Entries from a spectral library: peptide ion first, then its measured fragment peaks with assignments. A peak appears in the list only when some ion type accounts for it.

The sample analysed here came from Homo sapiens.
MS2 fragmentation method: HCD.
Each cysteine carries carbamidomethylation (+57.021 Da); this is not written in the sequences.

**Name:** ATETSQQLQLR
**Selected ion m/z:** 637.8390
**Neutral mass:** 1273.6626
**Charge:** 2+
mass | Intensity | Ion
--- | --- | ---
145.098 | 245 | a2
155.082 | 392 | b2-18
173.093 | 337 | b2
175.119 | 331 | y1
203.104 | 125 | int. TE-28
213.087 | 178 | int. TE-18
216.099 | 52 | int. SQ
231.098 | 187 | int. TE
284.125 | 388 | b3-18
288.204 | 368 | y2
302.135 | 84 | b3
314.136 | 64 | int. TET-18
317.147 | 30 | int. TSQ
332.146 | 60 | int. TET
385.174 | 76 | b4-18
399.236 | 52 | y3-17
403.182 | 123 | b4
416.262 | 528 | y3
428.237 | 27 | y7-17^2
445.203 | 27 | int. TSQQ
472.205 | 68 | b5-18
487.279 | 46 | y8^2
529.348 | 584 | y4
593.312 | 57 | y10-18^2
628.835 | 26 | prec-18^2
640.380 | 78 | y5-17
657.405 | 571 | y5
728.327 | 27 | b7-18
768.440 | 124 | y6-17
785.467 | 561 | y6
855.474 | 116 | y7-17
872.497 | 1000 | y7
956.521 | 81 | y8-17
973.544 | 940 | y8
1084.574 | 111 | y9-18
1085.564 | 120 | y9-17
1102.588 | 502 | y9
Probability correct: 99%

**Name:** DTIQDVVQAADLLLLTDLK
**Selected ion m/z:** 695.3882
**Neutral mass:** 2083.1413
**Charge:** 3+
mass | Intensity | Ion
--- | --- | ---
129.103 | 114 | y1-18
130.086 | 48 | y1-17
147.113 | 157 | y1
189.087 | 137 | a2
199.071 | 50 | b2-18
199.181 | 133 | int. LL-28
215.103 | 42 | int. DV
215.140 | 90 | int. TI
217.082 | 191 | b2
227.175 | 159 | int. LL
228.134 | 136 | int. VQ
242.150 | 88 | int. IQ
244.093 | 108 | int. QD
258.108 | 114 | int. AAD
260.198 | 355 | y2
299.171 | 90 | int. VQA
312.156 | 393 | b3-18
330.166 | 239 | b3
342.202 | 45 | int. DLL
343.161 | 113 | int. QDV
357.177 | 107 | int. IQD
375.224 | 226 | y3
386.166 | 131 | int. QAAD
442.229 | 83 | int. QDVV
443.249 | 132 | int. LLTD
456.242 | 49 | int. IQDV
476.272 | 574 | y4
555.242 | 44 | b5-18
573.253 | 243 | b5
589.356 | 764 | y5
644.329 | 43 | a6
654.310 | 194 | b6-18
672.318 | 451 | b6
684.430 | 40 | y6-18
702.439 | 1000 | y6
753.378 | 97 | b7-18
771.390 | 355 | b7
815.525 | 670 | y7
899.445 | 121 | b8
928.606 | 152 | y8
970.484 | 199 | b9
1043.638 | 397 | y9
1114.677 | 260 | y10
1156.547 | 158 | b11
1185.710 | 220 | y11
Probability correct: 99%